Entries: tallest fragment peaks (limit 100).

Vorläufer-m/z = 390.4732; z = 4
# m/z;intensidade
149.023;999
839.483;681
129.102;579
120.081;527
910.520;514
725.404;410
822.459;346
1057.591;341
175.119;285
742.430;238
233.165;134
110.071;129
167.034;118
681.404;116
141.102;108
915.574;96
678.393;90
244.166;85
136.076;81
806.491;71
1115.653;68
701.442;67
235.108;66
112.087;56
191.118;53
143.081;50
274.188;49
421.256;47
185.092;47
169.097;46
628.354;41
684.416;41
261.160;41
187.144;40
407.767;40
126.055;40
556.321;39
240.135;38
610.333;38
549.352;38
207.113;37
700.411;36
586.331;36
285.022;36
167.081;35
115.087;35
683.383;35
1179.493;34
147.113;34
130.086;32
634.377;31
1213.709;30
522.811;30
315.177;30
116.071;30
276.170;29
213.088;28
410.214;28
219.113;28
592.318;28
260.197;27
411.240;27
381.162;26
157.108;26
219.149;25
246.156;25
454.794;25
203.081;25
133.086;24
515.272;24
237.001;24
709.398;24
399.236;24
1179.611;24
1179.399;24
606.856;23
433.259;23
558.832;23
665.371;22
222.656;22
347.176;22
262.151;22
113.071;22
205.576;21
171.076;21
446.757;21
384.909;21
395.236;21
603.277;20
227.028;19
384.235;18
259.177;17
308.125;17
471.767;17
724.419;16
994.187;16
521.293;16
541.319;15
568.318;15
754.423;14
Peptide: KSMPAETIKELRR 0.90
Modifications: none
Elemental formula: C66H119N21O20S
Precursor error: -1.5 ppm
Matched intensity: 10%
Bonds covered: 8 of 12
From protein: Protein bicaudal C homolog 1 (BICC1, Q9H694)
Organism: Homo sapiens
Precursor neutral mass: 1557.864 Da
Order taken from the database: K1-M3, K9-E10, L11-R12
Fragment ions: 112.087 -> imm(R-17), 157.108 -> y(1)-18, 175.119 -> y(1), 222.656 -> y(3)^2, 347.176 -> b(3), 407.767 -> y(6)^2, 522.811 -> y(8)^2, 556.321 -> y(4)-17, 606.856 -> y(10)^2, 684.416 -> y(5)-17, 701.442 -> y(5), 915.574 -> y(7), 1115.653 -> y(9)

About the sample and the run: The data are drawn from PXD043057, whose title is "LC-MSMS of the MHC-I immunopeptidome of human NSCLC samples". The sample derives from Homo sapiens. Recorded for this sample: material: lung tumor tissue; clinical group: non-small cell lung carcinoma; extract: MHC class I immunoprecipitation (W6/32), eluted peptides. Digestion protocol: none (no protease). Mass spectrometer: orbitrap.